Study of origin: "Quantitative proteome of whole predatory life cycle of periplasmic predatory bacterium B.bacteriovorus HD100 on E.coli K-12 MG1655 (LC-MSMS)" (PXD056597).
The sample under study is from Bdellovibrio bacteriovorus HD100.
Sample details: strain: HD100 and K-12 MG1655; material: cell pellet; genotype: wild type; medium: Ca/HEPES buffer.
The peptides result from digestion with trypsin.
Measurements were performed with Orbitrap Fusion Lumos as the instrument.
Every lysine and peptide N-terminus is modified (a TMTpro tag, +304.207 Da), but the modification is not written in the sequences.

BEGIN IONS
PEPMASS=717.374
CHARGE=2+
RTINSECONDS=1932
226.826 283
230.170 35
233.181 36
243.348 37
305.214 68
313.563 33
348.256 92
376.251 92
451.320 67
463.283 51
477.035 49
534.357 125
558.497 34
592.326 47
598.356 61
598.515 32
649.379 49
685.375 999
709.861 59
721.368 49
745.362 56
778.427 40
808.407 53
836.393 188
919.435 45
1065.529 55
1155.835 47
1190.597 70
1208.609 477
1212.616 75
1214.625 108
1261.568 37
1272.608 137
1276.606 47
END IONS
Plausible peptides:
1) ASEEDM[Oxidation]K, probability 99%
Elemental formula: C47[13C]14H102N10[15N]4O22S; Intensity explained: 53%; Bonds covered: 6 of 6; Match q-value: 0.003; Stretches of unproven order: none
Peak annotations:
451.320: y1
598.356: y2
376.251: b1
463.283: b2
592.326: b3
721.368: b4
836.393: b5
534.357: y2-64
649.379: y3-64
778.427: y4-64
919.435: b6-64
348.256: a1
685.375: precursor-64^2
305.214: whole tag